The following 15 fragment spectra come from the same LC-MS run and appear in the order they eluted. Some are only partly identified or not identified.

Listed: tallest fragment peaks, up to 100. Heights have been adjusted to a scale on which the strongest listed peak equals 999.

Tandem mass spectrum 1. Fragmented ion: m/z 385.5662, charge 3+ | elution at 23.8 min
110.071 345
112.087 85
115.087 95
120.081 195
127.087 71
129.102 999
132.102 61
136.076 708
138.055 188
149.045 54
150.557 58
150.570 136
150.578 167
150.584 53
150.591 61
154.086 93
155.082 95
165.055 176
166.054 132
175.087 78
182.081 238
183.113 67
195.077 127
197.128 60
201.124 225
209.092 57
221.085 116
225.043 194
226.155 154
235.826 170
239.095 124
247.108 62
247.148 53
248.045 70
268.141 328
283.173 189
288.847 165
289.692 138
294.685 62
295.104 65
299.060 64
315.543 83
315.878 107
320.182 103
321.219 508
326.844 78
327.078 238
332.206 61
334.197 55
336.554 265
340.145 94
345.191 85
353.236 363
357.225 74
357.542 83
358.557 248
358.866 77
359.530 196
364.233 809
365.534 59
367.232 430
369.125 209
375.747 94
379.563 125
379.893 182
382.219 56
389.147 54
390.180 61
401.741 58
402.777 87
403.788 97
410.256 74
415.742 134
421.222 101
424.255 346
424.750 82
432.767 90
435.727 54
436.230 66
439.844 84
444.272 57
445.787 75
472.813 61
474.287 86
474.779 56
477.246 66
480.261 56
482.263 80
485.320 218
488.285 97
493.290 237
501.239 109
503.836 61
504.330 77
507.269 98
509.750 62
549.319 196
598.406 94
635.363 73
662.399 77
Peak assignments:
mz,ion
112.087,immonium R-17
166.054,y1
201.124,y2-64
247.148,b4(2+)
268.141,b2
294.685,b5-18(2+)
357.225,y3-64
364.233,prec-64(3+)
379.563,prec-18(3+)
379.893,prec-17(3+)
421.222,y3
445.787,b7(2+)
485.320,y4-64
493.290,b4
549.319,y4
598.406,y5-64
662.399,y5
Top hit: [-17.0265]-QRPKLKRVM[+15.9949] (strong, 85%); something unlisted (very weak, 15%)
PTMs: cyclisation to pyroglutamate on the N-terminus and oxidation on M9; Chemical formula: C50H91N17O12S; Monoisotopic mass: 1153.6754 Da; Share of listed intensity explained: 21%; Measured neutral mass: 1153.677 Da; Stretches of unproven order: Q1-R2, P3-K4

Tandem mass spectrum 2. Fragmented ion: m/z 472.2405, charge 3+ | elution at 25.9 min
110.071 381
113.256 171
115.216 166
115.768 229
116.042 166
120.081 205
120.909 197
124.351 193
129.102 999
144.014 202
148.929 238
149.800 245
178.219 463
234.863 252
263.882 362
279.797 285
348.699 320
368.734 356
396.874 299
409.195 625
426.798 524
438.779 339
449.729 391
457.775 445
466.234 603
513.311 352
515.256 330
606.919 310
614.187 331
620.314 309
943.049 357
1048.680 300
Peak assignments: no ion series assigned
Top hit: none found
Measured neutral mass: 1413.700 Da

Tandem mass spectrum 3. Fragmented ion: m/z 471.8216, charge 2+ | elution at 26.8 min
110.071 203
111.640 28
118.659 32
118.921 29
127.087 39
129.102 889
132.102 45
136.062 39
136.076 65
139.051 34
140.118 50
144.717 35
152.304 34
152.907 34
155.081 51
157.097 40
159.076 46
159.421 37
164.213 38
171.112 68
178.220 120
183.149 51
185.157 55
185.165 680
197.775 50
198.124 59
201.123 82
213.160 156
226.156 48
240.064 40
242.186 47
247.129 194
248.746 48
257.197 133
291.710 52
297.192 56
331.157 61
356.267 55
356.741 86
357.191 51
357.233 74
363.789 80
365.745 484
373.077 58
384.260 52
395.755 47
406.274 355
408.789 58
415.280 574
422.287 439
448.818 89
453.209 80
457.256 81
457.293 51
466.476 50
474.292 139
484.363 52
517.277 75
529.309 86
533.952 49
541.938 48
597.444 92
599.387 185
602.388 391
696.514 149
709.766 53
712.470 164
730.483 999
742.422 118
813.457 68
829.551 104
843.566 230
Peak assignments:
mz,ion
132.102,y1
185.165,a2
213.160,b2
242.186,internal LK
247.129,y2
257.197,internal KK
356.267,internal KKV
356.741,y6-18(2+)
357.233,y6-17(2+)
365.745,y6(2+)
406.274,b7(2+)
422.287,y7(2+)
474.292,y4
484.363,internal KKKV
597.444,b5
602.388,y5
696.514,b6
712.470,y6-18
730.483,y6
843.566,y7
Top hit: VLKKKVDI (very strong, 98%)
PTMs: none; Chemical formula: C44H83N11O11; Monoisotopic mass: 941.6274 Da; Share of listed intensity explained: 52%; Measured neutral mass: 941.629 Da; Stretches of unproven order: none

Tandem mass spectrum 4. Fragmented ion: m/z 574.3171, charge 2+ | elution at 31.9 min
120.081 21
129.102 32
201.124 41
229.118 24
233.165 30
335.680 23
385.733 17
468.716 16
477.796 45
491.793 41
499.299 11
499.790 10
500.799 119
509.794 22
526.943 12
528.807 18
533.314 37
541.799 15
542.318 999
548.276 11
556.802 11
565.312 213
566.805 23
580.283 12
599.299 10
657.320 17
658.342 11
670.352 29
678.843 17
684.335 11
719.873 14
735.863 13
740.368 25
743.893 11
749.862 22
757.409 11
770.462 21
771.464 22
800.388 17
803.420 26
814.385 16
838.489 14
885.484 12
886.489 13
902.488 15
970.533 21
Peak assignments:
mz,ion
201.124,a2
229.118,b2
477.796,y8-64(2+)
491.793,b8(2+)
499.299,internal QRLT
500.799,y8-18(2+)
509.794,y8(2+)
542.318,prec-64(2+)
565.312,prec-18(2+)
803.420,y6-17
902.488,y7-17
Top hit: EVVQRLTRM[+15.9949] (strong, 90%)
PTMs: oxidation on M9; Chemical formula: C47H86N16O15S; Monoisotopic mass: 1146.6179 Da; Share of listed intensity explained: 72%; Measured neutral mass: 1146.620 Da; Stretches of unproven order: V3-R8

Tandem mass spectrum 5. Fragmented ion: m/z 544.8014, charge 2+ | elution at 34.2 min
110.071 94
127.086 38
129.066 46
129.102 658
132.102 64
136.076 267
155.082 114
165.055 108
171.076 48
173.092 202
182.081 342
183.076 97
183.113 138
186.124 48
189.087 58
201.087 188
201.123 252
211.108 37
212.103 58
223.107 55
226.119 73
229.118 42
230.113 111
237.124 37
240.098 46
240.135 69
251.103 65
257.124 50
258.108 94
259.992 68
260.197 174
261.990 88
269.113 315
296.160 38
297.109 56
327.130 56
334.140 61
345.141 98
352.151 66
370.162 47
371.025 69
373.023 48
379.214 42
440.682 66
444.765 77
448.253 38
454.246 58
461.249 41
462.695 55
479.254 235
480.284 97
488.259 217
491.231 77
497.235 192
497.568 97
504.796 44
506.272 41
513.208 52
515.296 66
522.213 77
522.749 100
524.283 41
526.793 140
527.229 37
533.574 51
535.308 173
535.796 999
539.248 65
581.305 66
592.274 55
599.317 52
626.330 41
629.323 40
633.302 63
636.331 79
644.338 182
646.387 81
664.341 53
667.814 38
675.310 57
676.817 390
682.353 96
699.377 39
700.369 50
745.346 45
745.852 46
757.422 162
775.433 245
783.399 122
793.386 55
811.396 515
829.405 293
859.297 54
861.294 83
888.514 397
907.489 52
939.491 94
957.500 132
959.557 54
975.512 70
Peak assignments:
mz,ion
132.102,y1
173.092,a2
183.076,b2-18
201.087,b2
260.197,y2
296.160,b3-18
379.214,y6-18(2+)
444.765,y7(2+)
479.254,b8(2+)
480.284,y8(2+)
515.296,internal RTEK
535.796,prec-18(2+)
581.305,b5-18
599.317,b5
646.387,y5
682.353,b6-18
700.369,b6
757.422,y6-18
775.433,y6
811.396,b7-18
829.405,b7
888.514,y7
939.491,b8-18
957.500,b8
959.557,y8
Top hit: EALERTEKL (very strong, 99%)
PTMs: none; Chemical formula: C46H81N13O17; Monoisotopic mass: 1087.5873 Da; Share of listed intensity explained: 39%; Measured neutral mass: 1087.588 Da; Stretches of unproven order: none

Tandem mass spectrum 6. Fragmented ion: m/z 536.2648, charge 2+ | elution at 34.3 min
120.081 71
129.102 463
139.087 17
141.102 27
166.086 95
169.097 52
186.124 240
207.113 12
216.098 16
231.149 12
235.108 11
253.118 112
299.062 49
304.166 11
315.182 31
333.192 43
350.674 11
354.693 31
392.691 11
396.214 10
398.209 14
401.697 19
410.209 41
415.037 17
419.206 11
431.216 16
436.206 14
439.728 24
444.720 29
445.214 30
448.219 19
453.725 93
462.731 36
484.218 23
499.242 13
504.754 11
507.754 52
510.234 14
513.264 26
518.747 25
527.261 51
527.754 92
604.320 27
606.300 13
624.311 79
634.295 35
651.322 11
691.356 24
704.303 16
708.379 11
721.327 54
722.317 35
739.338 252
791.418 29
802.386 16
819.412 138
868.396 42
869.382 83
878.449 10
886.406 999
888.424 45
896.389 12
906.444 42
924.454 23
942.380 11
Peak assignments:
mz,ion
120.081,immonium F
166.086,y1
169.097,b2-17
186.124,b2
216.098,b4-17(2+)
235.108,y2-18
253.118,y2
315.182,b3-18
333.192,b3
401.697,b7-17(2+)
410.209,b7(2+)
419.206,internal FDR
444.720,b8-18(2+)
445.214,b8-17(2+)
448.219,b4
453.725,b8(2+)
499.242,y8-17(2+)
507.754,y8(2+)
527.261,prec-18(2+)
527.754,prec-17(2+)
604.320,b5
606.300,y5-18
624.311,y5
691.356,b6
721.327,y6-18
722.317,y6-17
739.338,y6
791.418,a7
802.386,b7-17
819.412,b7
868.396,y7-18
869.382,y7-17
878.449,a8
886.406,y7
906.444,b8
Top hit: GKFDRSQSF (very strong, 99%)
PTMs: none; Chemical formula: C47H70N14O15; Monoisotopic mass: 1070.5145 Da; Share of listed intensity explained: 74%; Measured neutral mass: 1070.515 Da; Stretches of unproven order: none

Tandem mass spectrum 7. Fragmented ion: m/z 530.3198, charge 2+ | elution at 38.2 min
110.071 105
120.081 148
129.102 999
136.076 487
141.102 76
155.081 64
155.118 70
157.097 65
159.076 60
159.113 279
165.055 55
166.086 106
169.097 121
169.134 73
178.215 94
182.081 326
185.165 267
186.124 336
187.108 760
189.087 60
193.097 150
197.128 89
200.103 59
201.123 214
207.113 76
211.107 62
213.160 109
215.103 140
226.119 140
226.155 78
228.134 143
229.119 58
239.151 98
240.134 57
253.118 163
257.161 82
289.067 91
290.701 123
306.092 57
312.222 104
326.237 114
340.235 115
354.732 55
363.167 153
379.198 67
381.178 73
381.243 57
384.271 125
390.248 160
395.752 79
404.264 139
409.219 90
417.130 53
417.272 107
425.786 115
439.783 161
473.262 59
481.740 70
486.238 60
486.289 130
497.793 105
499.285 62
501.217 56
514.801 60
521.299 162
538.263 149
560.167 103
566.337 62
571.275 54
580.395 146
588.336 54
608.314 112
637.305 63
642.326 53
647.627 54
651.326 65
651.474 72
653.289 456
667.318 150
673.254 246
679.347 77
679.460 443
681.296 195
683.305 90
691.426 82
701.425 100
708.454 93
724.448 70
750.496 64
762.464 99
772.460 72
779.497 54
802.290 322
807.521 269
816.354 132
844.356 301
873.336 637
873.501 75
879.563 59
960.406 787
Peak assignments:
mz,ion
136.076,immonium Y
182.081,y1
253.118,y2
290.701,b5(2+)
340.235,b6(2+)
363.167,y3-18
381.178,y3
384.271,b3
395.752,b7-17(2+)
404.264,b7(2+)
439.783,b8(2+)
580.395,b5
679.460,b6
807.521,b7
Top hit: RKVPVVQAY (strong, 85%); something unlisted (very weak, 15%)
PTMs: none; Chemical formula: C49H82N14O12; Monoisotopic mass: 1058.6237 Da; Share of listed intensity explained: 19%; Measured neutral mass: 1058.625 Da; Stretches of unproven order: R1-V3, P4-V5

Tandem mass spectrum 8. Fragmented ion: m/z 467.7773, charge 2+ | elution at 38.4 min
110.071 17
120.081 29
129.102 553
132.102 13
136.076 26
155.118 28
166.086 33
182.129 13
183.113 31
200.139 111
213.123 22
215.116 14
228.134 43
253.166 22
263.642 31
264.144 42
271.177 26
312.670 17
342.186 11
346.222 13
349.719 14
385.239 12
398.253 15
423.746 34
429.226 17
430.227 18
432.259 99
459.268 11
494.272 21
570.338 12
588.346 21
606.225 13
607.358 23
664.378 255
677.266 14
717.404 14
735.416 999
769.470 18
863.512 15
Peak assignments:
mz,ion
120.081,immonium F
166.086,y1
182.129,b2-18
183.113,b2-17
200.139,b2
253.166,b3-18
271.177,b3
349.719,b7(2+)
385.239,b8(2+)
398.253,internal AGLR
423.746,y8-17(2+)
432.259,y8(2+)
459.268,prec-17(2+)
494.272,y4
607.358,y5
664.378,y6
717.404,y7-18
735.416,y7
769.470,b8
863.512,y8
Top hit: AKAGLRTAF (very strong, 99%)
PTMs: none; Chemical formula: C42H71N13O11; Monoisotopic mass: 933.5396 Da; Share of listed intensity explained: 66%; Measured neutral mass: 933.540 Da; Stretches of unproven order: R6-T7

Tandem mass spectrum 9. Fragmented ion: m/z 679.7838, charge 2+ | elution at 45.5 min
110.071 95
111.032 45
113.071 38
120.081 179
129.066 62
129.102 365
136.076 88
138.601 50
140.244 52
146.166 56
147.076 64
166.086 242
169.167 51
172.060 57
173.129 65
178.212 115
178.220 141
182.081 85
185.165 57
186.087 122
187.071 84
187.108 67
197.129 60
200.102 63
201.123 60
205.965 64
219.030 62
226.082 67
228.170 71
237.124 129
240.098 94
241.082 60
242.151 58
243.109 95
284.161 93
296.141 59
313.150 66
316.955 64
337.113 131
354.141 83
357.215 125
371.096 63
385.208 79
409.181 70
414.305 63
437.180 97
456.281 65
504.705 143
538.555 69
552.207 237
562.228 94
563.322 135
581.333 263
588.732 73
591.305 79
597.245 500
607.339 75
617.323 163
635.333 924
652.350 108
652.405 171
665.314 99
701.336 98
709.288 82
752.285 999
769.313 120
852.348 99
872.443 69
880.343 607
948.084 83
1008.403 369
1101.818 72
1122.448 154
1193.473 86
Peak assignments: no ion series assigned
Top hit: unknown
Measured neutral mass: 1357.553 Da

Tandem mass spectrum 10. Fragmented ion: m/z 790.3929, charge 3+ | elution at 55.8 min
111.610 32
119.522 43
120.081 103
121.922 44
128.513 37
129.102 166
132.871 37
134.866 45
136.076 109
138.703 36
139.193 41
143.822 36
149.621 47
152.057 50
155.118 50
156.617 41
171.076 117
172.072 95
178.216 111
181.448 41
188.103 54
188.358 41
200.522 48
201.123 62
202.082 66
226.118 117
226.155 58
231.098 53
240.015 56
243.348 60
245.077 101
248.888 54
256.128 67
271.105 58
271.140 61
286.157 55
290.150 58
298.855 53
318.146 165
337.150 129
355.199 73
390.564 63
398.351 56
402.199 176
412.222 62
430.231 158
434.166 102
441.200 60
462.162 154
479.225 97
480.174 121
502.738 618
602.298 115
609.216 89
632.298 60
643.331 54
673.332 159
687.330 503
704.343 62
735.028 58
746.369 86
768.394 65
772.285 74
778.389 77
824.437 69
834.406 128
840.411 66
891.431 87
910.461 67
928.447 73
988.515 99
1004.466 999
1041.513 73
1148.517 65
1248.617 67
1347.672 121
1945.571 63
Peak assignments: no ion series assigned
Top hit: not identified
Measured neutral mass: 2368.157 Da

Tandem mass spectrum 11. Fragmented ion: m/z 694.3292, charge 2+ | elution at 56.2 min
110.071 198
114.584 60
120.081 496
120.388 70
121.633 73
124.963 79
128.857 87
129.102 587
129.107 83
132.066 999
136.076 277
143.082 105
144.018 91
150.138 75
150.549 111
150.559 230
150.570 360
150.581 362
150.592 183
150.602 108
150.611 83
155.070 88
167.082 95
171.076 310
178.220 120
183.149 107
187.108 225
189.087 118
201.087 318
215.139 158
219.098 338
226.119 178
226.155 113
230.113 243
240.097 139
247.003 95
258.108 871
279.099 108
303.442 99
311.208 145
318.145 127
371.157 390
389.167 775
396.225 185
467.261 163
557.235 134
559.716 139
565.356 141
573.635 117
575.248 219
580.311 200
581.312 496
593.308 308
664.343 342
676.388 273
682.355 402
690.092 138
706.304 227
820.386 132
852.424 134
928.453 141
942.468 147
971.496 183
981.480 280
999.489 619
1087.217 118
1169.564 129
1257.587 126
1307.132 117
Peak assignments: no ion series assigned
Top hit: unidentified
Measured neutral mass: 1386.644 Da

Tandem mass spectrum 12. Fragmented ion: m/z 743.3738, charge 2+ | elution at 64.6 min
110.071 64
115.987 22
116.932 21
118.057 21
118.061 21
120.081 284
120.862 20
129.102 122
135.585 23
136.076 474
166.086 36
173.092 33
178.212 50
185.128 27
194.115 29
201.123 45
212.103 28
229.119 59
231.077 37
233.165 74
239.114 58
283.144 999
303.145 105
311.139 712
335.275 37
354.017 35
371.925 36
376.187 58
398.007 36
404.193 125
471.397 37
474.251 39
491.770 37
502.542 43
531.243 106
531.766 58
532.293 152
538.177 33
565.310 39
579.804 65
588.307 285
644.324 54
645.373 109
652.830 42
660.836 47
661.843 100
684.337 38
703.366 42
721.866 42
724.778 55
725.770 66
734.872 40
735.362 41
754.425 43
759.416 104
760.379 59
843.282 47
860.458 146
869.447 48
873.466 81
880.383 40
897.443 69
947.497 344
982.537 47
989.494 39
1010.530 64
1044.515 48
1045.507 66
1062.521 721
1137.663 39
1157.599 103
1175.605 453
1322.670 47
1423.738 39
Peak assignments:
mz,ion
110.071,immonium H
120.081,immonium F
136.076,immonium Y
166.086,y1
201.123,internal ID-28
229.119,internal ID
239.114,internal TH
283.144,a2
303.145,y2
311.139,b2
376.187,internal FID
404.193,y3
474.251,y8(2+)
531.766,y9(2+)
532.293,y4
588.307,y10(2+)
645.373,y5
652.830,y11-18(2+)
660.836,b11(2+)
661.843,y11(2+)
759.416,y6
860.458,y7
947.497,y8
1044.515,y9-18
1045.507,y9-17
1062.521,y9
1157.599,y10-18
1175.605,y10
1322.670,y11
Top hit: YFIDSTNLKTHF (very strong, 99%)
PTMs: none; Chemical formula: C70H100N16O20; Monoisotopic mass: 1484.7300 Da; Share of listed intensity explained: 74%; Measured neutral mass: 1484.733 Da; Stretches of unproven order: none

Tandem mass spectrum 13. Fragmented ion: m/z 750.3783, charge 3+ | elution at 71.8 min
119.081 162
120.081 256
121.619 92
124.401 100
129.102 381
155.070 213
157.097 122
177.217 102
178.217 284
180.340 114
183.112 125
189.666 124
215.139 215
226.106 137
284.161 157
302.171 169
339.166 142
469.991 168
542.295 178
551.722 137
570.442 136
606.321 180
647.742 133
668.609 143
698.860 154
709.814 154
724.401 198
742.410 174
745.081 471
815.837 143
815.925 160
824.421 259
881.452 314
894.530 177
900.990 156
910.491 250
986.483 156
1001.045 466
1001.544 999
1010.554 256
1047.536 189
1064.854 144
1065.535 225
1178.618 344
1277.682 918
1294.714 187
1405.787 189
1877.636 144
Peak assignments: no ion series assigned
Top hit: unassigned
Measured neutral mass: 2248.113 Da

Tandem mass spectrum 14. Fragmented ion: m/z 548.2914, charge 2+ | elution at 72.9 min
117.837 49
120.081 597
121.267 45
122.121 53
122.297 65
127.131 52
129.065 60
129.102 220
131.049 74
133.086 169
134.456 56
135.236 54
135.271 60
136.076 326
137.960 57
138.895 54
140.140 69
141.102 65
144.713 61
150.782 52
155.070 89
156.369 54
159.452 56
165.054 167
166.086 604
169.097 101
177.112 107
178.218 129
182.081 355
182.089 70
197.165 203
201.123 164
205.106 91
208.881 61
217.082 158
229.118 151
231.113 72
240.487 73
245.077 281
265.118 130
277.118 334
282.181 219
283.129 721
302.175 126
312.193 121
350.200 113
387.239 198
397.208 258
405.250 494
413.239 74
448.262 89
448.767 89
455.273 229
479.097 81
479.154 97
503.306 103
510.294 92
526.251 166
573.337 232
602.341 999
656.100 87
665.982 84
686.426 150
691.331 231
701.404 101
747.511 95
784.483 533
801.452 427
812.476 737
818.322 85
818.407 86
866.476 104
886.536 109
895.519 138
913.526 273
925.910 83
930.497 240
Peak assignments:
mz,ion
120.081,immonium F
136.076,immonium Y
166.086,y1
277.118,y2-18
282.181,internal LPA
387.239,b3-18
397.208,internal PALD
405.250,b3
526.251,internal PALDE
573.337,b5
686.426,b6
691.331,y6
801.452,b7
930.497,b8
Top hit: KYLPALDEF (strong, 90%)
PTMs: none; Chemical formula: C53H78N10O15; Monoisotopic mass: 1094.5648 Da; Share of listed intensity explained: 33%; Measured neutral mass: 1094.568 Da; Stretches of unproven order: K1-L3, P4-A5

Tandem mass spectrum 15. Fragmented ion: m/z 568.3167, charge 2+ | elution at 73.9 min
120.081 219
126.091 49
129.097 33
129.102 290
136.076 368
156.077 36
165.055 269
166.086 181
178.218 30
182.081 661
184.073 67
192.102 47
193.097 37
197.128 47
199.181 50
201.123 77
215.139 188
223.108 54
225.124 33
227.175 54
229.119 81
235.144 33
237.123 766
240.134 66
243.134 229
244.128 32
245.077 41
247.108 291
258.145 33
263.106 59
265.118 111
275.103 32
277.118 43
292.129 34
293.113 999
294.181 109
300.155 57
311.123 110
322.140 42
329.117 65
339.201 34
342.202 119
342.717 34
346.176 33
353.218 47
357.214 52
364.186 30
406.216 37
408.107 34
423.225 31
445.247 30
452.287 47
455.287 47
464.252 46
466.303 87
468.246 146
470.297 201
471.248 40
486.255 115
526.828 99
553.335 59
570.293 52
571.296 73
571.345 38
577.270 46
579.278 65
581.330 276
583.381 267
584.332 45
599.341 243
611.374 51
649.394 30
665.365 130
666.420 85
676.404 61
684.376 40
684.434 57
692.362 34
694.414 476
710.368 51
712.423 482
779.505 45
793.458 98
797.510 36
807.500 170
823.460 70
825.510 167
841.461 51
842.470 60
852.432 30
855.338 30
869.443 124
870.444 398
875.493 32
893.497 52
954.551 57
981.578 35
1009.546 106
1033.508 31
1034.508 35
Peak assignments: no ion series assigned
Top hit: not identified
Measured neutral mass: 1134.619 Da

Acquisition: Species: Homo sapiens. Sample conditions: extract: HLA-I bound peptides (immunoprecipitation). The peptides were measured without protease digestion. Tandem mass spectra were obtained on Orbitrap Fusion Lumos by means of HCD fragmentation.